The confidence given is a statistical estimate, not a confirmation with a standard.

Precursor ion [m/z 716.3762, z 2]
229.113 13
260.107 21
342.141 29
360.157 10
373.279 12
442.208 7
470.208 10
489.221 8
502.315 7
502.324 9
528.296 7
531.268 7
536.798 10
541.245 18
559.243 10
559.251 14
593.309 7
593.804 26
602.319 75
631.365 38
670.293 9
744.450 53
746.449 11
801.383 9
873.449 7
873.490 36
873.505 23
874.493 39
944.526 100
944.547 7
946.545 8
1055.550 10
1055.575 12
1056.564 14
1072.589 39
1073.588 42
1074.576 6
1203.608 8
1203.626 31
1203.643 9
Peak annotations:
373.28  y3
502.32  y4
631.37  y5
744.45  y6
873.49  y7
944.53  y8
1072.59  y9
536.80  y9 2+
1203.63  y10
602.32  y10 2+
360.16  b3
559.25  b5
801.38  b7
1055.55  y9-NH3
593.31  y10-H2O 2+
593.80  y10-NH3 2+
470.21  b4-H2O
541.25  b5-H2O
670.29  b6-H2O
260.11  internal MQ
874.49  y7 13C
1073.59  y9 13C
Likeliest peptide: EVMQAELEELIK
Probability: 0.99
Alternatives: none
Theoretical neutral mass: 1430.7327 Da
Share of listed intensity explained: 76%
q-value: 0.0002
Protein's organism: Candidatus Lokiarchaeum
Order not shown by the fragments: E1-V2, L10-K12

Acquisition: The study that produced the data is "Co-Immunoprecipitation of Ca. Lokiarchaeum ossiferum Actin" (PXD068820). This sample is of Candidatus Lokiarchaeum ossiferum origin. Sample conditions: material: formaldehyde-crosslinked cell lysate; treatment: anti-Lokiactin antibody pull-down; extract: immunoprecipitation, on-bead digest. Digestion protease: trypsin. Acquired on timsTOF HT.